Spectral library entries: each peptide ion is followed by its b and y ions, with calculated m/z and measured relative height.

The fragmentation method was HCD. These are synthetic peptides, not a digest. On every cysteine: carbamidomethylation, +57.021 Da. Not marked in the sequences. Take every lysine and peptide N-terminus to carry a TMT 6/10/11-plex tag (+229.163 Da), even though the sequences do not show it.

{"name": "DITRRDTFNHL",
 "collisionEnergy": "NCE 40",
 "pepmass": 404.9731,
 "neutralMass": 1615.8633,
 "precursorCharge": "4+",
 "mz": [345.197, 329.524, 450.244, 132.102, 458.281, 269.161, 674.862, 291.182, 363.207, 358.219, 436.269, 412.230, 493.783, 559.329, 617.841, 383.204, 544.307],
 "intensity": [999, 440, 260, 230, 180, 130, 130, 120, 120, 80, 70, 60, 60, 60, 50, 40, 40],
 "assignment": ["b1", "b6^3", "b9^3", "y1", "b2", "y2", "b9^2", "b5^3", "b7^3", "b4^2", "b5^2", "b8^3", "b6^2", "b3", "b8^2", "y3", "b7^2"]}

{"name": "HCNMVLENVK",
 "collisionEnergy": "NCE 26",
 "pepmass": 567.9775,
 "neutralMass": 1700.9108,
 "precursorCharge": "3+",
 "mz": [386.675, 436.209, 376.276, 321.155, 589.387, 718.430, 831.514, 871.412, 492.751, 475.344, 557.273, 772.343, 614.294, 984.496, 641.303, 663.828, 930.582, 1113.538, 295.197, 367.229, 416.260],
 "intensity": [999, 685, 607, 548, 431, 411, 372, 313, 255, 215, 215, 196, 137, 98, 78, 59, 39, 39, 20, 20, 20],
 "assignment": ["b4^2", "b5^2", "y1", "b3^2", "y3", "y4", "y5", "b5", "b6^2", "y2", "b7^2", "b4", "b8^2", "b6", "b3", "b9^2", "y6", "b7", "y3^2", "b1", "y5^2"]}

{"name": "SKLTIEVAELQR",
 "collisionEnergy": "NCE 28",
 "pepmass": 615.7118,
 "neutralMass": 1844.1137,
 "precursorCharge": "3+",
 "mz": [615.397, 715.437, 565.863, 650.916, 444.800, 175.119, 416.262, 501.342, 394.276, 337.734, 836.008, 957.536, 771.979, 1058.584, 545.304, 1171.668, 764.967, 303.178, 317.202, 1130.719, 888.592],
 "intensity": [999, 559, 450, 290, 280, 240, 170, 150, 110, 80, 80, 80, 70, 70, 40, 40, 30, 20, 20, 20, 10],
 "assignment": ["b7^2", "b9^2", "b6^2", "b8^2", "b4^2", "y1", "y3", "b5^2", "b3^2", "b2^2", "b11^2", "y8", "b10^2", "y9", "y4", "y10", "y11^2", "y2", "b1", "b6", "b4"]}

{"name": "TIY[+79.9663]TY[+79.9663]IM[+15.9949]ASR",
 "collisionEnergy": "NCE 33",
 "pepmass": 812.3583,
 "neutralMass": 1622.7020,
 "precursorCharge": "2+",
 "mz": [331.218, 175.119, 444.302, 262.151, 333.188, 1144.493, 1031.409, 687.332, 1180.415, 480.223, 788.379, 836.337, 1293.499, 593.308, 1362.566, 1449.598, 937.385],
 "intensity": [999, 929, 829, 639, 629, 400, 320, 290, 200, 190, 190, 140, 110, 100, 70, 70, 60],
 "assignment": ["b1", "y1", "b2", "y2", "y3", "b6", "b5", "b3", "y8", "y4", "b4", "y6", "y9", "y5", "b8", "b9", "y7"]}